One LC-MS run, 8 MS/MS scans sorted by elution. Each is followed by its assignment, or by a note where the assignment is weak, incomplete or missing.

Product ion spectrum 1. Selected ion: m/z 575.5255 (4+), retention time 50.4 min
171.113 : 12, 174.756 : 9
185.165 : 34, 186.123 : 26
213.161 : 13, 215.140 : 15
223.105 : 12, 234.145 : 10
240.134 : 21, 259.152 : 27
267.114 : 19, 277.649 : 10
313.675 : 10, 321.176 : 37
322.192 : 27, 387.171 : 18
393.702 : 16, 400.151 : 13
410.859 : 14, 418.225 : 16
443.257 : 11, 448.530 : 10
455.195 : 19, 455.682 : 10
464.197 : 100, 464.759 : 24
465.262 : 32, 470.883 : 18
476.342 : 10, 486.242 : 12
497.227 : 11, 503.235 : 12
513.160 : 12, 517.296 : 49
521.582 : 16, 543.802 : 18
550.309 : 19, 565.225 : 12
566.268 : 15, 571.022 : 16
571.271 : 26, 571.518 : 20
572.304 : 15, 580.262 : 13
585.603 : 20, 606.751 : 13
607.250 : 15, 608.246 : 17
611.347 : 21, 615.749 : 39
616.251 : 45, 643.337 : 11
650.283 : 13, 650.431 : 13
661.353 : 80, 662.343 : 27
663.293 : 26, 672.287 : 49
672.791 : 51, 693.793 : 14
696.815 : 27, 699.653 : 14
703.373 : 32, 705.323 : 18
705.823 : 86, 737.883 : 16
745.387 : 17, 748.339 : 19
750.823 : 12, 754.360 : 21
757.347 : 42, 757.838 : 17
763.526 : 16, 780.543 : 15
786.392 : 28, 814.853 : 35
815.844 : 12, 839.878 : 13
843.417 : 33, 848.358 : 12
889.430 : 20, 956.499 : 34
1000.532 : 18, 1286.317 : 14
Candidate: GKEKEVDGLLTSDPMGSPVSSK + a calcium ion in place of two protons (+37.947 Da) (site open)
Certainty: fairly high, 90%
Runners-up: none found
Protein's organism: Mus musculus
Observed mass: 2298.073 Da
Fragment annotation:
171.113 → internal GL
186.123 → b2
215.140 → internal LT
234.145 → y2
259.152 → y5^2
277.649 → b5-H2O^2
321.176 → y3
393.702 → b7^2
443.257 → b4
470.883 → b13^3
503.235 → b14^3
517.296 → y5
565.225 → y11^2
571.022 → p-H2O^4
571.271 → p-NH3^4
571.518 → p-NH3^4+i
572.304 → b5
606.751 → y12-H2O^2
607.250 → y12-H2O^2+i
615.749 → y12^2
616.251 → y12^2+i
643.337 → y7-H2O
661.353 → y7
663.293 → y13-H2O^2
672.287 → y13^2
672.791 → y13^2+i
696.815 → b13-H2O^2
705.323 → y20^3
705.823 → b13^2
748.339 → y15-H2O^2
757.347 → y15^2
786.392 → b7
814.853 → y16^2
843.417 → b8
889.430 → y9
956.499 → b9

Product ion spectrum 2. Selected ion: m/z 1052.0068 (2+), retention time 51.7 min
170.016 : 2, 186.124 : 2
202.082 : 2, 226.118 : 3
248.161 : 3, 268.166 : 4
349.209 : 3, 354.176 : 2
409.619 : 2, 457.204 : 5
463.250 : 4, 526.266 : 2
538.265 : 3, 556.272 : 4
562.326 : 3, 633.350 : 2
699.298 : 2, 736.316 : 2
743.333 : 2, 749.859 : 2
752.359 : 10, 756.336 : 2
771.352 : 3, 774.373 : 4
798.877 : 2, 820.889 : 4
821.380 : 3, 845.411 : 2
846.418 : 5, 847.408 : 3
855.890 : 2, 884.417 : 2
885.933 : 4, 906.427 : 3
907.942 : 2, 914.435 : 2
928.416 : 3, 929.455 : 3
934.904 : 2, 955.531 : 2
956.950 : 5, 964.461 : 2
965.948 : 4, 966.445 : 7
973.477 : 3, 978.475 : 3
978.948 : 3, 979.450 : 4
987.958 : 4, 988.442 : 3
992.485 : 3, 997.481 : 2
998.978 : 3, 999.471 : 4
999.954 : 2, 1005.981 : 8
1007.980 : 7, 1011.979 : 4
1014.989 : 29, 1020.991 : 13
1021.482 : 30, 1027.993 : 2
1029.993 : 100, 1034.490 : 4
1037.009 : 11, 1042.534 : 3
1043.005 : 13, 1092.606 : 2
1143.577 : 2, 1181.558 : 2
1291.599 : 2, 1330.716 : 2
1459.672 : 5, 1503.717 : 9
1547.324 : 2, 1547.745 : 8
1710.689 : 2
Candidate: NSSPAVPAPTPEGVQAVNTTK + a calcium ion in place of two protons (+37.947 Da) (site open)
Certainty: low, 40%
Runners-up: none found
Observed mass: 2101.999 Da
Fragment annotation:
202.082 → b2
248.161 → y2
349.209 → y3
457.204 → b5
463.250 → y4
538.265 → b6-H2O
556.272 → b6
562.326 → y5
633.350 → y6
774.373 → y15^2
907.942 → y18^2
1043.005 → p-H2O^2
1181.558 → y11
1547.745 → y15

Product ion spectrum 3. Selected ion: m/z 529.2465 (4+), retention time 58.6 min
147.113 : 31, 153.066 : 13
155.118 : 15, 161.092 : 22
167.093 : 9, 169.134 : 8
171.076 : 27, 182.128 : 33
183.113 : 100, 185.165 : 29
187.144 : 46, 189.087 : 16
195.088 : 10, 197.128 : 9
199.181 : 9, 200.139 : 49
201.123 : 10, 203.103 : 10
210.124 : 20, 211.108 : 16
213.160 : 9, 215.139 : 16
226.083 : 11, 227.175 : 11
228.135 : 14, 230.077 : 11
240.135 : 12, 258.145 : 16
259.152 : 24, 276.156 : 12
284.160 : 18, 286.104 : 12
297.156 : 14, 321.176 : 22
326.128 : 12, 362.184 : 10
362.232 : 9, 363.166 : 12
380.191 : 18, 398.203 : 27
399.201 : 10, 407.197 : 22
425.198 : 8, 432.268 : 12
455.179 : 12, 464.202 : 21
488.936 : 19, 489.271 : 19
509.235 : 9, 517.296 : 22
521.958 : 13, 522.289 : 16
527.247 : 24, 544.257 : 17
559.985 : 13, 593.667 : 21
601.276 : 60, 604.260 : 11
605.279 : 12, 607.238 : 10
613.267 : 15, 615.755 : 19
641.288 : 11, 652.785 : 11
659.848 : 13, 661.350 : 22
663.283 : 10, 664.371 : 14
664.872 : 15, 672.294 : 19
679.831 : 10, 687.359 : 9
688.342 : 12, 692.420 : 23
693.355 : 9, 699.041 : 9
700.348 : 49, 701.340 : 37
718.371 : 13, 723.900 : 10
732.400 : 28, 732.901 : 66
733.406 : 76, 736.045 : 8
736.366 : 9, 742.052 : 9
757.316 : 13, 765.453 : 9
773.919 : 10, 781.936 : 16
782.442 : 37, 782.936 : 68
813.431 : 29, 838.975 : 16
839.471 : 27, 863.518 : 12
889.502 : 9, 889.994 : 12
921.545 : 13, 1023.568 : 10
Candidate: EKEVDGLLTSDPMGSPVSSK with a calcium ion in place of two protons (+37.947 Da); the site is not settled
Certainty: low, 40%
Runners-up: none found
Observed mass: 2112.957 Da
Fragment annotation:
147.113 → y1
161.092 → y3^2
240.135 → b2-H2O
258.145 → b2
259.152 → y5^2
321.176 → y3
517.296 → y5
601.276 → b5
604.260 → b11-H2O^2
607.238 → y12-NH3^2
613.267 → b11^2
615.755 → y12^2
652.785 → b12-H2O^2
661.350 → y7
663.283 → y13-H2O^2
672.294 → y13^2

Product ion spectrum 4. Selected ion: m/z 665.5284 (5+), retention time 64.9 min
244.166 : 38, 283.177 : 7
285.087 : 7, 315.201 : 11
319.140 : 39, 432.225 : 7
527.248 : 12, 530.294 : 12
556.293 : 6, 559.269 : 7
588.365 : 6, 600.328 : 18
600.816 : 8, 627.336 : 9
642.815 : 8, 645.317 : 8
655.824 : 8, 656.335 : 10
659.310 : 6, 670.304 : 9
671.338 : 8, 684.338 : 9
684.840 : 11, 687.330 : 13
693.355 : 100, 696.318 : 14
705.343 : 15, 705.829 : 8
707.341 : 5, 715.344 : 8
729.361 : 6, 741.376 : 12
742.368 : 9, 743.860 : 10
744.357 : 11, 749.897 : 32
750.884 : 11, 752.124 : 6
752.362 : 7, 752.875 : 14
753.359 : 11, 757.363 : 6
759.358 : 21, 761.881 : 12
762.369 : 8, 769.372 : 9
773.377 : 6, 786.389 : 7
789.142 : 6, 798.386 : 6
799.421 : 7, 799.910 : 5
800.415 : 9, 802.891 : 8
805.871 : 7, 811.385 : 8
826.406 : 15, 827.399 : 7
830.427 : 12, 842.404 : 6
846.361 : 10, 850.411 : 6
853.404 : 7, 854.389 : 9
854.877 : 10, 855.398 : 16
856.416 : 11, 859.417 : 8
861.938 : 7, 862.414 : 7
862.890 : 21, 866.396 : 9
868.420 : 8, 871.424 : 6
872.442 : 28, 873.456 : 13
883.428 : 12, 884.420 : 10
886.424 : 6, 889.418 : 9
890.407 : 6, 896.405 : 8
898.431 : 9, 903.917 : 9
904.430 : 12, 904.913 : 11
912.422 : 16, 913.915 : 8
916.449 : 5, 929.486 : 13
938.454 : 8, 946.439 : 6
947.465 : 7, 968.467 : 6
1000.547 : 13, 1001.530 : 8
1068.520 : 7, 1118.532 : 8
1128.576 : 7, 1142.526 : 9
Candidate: NGFIQSLKDDPSQSANVLGEAQKLNDSQAPK + an aluminium ion in place of three protons (+23.958 Da) (site open)
Certainty: fairly high, 90%
Runners-up: none found
Protein's organism: Staphylococcus aureus
Observed mass: 3322.606 Da
Fragment annotation:
244.166 → y2
315.201 → y3
319.140 → b3
432.225 → b4
530.294 → y5
556.293 → y10-NH3^2
600.328 → y11^2
642.815 → b12-H2O^2
645.317 → y6
696.318 → y13-H2O^2
705.343 → y13^2
707.341 → b13-NH3^2
752.875 → y14-H2O^2
753.359 → y14-NH3^2
759.358 → y7
761.881 → y14^2
802.891 → y15-NH3^2
855.398 → y24^3
859.417 → y16-H2O^2
868.420 → y16^2
872.442 → y8
938.454 → y18-H2O^2
947.465 → y18^2
1000.547 → y9
1118.532 → b10

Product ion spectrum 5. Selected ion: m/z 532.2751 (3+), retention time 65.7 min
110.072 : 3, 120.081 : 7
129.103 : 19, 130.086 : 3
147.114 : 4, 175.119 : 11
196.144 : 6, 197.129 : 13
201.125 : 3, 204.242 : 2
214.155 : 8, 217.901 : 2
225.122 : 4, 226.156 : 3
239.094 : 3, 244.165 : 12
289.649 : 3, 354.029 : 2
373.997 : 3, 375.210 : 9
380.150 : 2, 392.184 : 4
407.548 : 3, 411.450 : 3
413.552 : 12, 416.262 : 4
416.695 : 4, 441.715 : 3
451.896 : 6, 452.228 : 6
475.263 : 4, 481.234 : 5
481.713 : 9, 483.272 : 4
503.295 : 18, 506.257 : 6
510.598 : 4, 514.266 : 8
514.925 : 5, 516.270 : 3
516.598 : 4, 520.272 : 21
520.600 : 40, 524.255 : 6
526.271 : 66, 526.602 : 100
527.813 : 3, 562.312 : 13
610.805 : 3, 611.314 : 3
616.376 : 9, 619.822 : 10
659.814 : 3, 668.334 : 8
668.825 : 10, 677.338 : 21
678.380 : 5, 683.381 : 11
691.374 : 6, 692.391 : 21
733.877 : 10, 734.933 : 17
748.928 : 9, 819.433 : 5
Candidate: QLDDLKVELSQLR and a calcium ion in place of two protons (+37.947 Da), position not fixed by the fragments
Certainty: fairly high, 90%
Runners-up: none found
Protein's organism: Mus musculus
Observed mass: 1593.803 Da
Fragment annotation:
175.119 → y1
201.125 → internal LS
214.155 → a2
225.122 → b2-NH3
380.150 → internal VE(+37.95)L
392.184 → y6^2
413.552 → y10^3
416.262 → y3
441.715 → y7^2
451.896 → y11^3
452.228 → y11^3+i
481.713 → b8-NH3^2
503.295 → y4
526.271 → p-H2O^3
526.602 → p-NH3^3
562.312 → y9^2
611.314 → y10-NH3^2
616.376 → y5
619.822 → y10^2
668.334 → y11-H2O^2
668.825 → y11-NH3^2
677.338 → y11^2
733.877 → y12^2

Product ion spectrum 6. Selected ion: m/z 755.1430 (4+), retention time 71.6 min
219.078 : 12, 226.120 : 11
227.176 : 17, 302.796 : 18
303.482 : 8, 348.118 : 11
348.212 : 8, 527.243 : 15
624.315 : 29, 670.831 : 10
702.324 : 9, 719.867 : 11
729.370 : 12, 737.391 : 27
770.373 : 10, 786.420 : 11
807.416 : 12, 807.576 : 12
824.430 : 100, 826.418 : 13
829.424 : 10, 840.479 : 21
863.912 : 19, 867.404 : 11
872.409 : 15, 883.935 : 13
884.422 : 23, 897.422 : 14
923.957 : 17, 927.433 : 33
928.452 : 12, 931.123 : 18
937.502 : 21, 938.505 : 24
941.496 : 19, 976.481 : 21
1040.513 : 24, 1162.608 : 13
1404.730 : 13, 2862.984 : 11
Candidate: LLSAERAVTGYKDPYTGEQISLFQAMK as its M+1 isotope
Certainty: fairly high, 90%
Runners-up: none found
Intensity explained: 45%
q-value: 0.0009
Protein's organism: Mus musculus
Observed mass: 3016.543 Da (M+1 peak)
Order not fixed by the main ion series: S3-V8, T9-Y11, K12-D13, P14-E18, F23-K27
Fragment annotation:
227.176 → b2
624.315 → y5
737.391 → y6
807.416 → y7-NH3
824.430 → y7
840.479 → b8
928.452 → y16^2
937.502 → y8
938.505 → y8+i
976.481 → b18^2
1040.513 → b19^2
1404.730 → b13

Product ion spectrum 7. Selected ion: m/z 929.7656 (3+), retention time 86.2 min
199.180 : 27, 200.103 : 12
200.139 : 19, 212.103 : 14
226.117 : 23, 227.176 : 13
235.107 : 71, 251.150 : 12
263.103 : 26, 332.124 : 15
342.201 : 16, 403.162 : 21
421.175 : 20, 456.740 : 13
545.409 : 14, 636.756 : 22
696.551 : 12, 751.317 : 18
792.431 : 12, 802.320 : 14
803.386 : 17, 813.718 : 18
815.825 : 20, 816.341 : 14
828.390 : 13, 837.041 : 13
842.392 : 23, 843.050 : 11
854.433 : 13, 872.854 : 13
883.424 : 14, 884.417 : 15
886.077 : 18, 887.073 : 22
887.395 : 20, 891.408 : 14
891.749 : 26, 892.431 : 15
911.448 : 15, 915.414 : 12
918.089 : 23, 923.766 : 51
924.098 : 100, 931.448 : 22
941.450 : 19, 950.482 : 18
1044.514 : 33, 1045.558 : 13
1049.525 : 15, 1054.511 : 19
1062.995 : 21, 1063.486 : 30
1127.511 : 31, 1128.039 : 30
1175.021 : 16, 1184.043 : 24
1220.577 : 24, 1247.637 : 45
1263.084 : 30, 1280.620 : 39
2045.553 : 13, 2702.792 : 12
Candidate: DFSALESQLQDTQELLQEENRQK + a potassium ion in place of a proton (+37.956 Da) (site open)
Certainty: low, 40%
Runners-up: none found
Observed mass: 2786.275 Da
Fragment annotation:
235.107 → a2
263.103 → b2
332.124 → b3-H2O
403.162 → b4-H2O
421.175 → b4
803.386 → y6
842.392 → y21^3
923.766 → p-H2O^3
924.098 → p-NH3^3
931.448 → y7
1044.514 → y8
1062.995 → y17^2
1127.511 → y18^2
1184.043 → y19^2
1263.084 → y21^2

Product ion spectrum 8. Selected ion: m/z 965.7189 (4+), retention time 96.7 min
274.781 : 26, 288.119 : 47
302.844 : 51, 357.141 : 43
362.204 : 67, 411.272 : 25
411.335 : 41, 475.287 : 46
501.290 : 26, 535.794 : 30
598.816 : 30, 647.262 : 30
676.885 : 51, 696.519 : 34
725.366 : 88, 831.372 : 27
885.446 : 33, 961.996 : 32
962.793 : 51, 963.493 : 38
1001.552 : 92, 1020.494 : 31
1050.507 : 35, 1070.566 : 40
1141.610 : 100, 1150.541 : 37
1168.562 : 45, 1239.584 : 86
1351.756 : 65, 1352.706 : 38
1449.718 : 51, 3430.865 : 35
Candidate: ADTSSQGALVFLSKDYEIENQNPLAS(+79.97)PTNTLLGSAK
Certainty: fairly high, 90%
Runners-up: none found
Intensity explained: 68%
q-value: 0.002
Protein's organism: Mus musculus
Observed mass: 3858.846 Da
Order not fixed by the main ion series: A1-T3, S4-G7, A8-L9, V10-I18, E19-N22, P27-L31, G33-K36
Fragment annotation:
288.119 → b3
357.141 → b4-H2O
362.204 → y4
475.287 → y5
501.290 → y10^2
535.794 → y11-H3PO4^2
647.262 → b7
725.366 → y14^2
831.372 → b9
963.493 → b18^2
1001.552 → y10
1070.566 → y11-H3PO4
1141.610 → y12-H3PO4
1150.541 → y11-H2O
1168.562 → y11
1239.584 → y12
1351.756 → y14-H3PO4
1352.706 → y13
1449.718 → y14

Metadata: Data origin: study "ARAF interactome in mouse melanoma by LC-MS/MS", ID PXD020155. In terms of species, the sample is from Mus musculus. Recorded for this sample: strain: NRAS-mutated mouse melanoma cells; material: cultured melanoma cells; medium: HAM F-12 with 10% fetal bovine serum; extract: anti-ARAF immunoprecipitation, on-bead tryptic digest. The digesting enzyme was trypsin. Mass spectrometer Q Exactive HF-X, fragmentation HCD.